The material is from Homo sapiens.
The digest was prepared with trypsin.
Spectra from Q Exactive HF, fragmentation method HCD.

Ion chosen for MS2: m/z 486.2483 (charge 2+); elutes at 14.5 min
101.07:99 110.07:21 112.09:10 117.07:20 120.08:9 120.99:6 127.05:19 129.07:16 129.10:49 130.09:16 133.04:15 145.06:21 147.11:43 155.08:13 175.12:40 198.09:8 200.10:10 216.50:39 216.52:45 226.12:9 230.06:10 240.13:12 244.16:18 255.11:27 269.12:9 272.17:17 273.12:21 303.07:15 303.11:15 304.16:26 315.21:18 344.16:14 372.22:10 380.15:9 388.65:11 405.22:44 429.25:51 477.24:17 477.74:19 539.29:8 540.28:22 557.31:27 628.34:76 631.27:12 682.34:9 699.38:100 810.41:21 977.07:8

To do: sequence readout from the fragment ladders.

The neutral mass calculated from the precursor m/z 486.2483 and charge 2+ is 970.482 Da.

y ladder (C-terminus first), start = water + proton (19.018):
y1 147.11: +128.09 = K
y3 315.21: +168.10 = a gap (could be A + P, in either order)
y4 372.22: +57.01 = G
y5 429.25: +57.03 = G
y6 557.31: +128.06 = Q
y7 628.34: +71.03 = A
y8 699.38: +71.04 = A
Interval from the last y ion to the full peptide (MH+): 272.11 = a gap, left open

Start at 1.007 (a proton) and follow the b series from the N-terminus:
b2 145.06: +144.05 = a gap (could be G + S, in either order)
b3 273.12: +128.06 = Q
b4 344.16: +71.04 = A

Partial sequence: [gap 144.05]QAAQGG[gap 168.10]K.

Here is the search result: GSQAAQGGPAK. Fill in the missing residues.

144.05 = GS (calculated 144.053)
168.10 = PA (calculated 168.090)
The whole peptide comes to 970.483 Da, against 970.482 measured.

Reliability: high
Assigned peaks: 101.07 imm(Q), 117.07 a2, 127.05 b2-H2O, 129.10 y1-H2O, 130.09 y1-NH3, 145.06 b2, 147.11 y1, 155.08 int GP, 200.10 int QA, 226.12 int GPA, 255.11 b3-H2O, 273.12 b3, 315.21 y3, 344.16 b4, 372.22 y4, 429.25 y5, 477.24 parent-H2O++, 477.74 parent-H2O++ iso1, 540.28 y6-NH3, 557.31 y6, 628.34 y7, 699.38 y8, 810.41 y9-NH3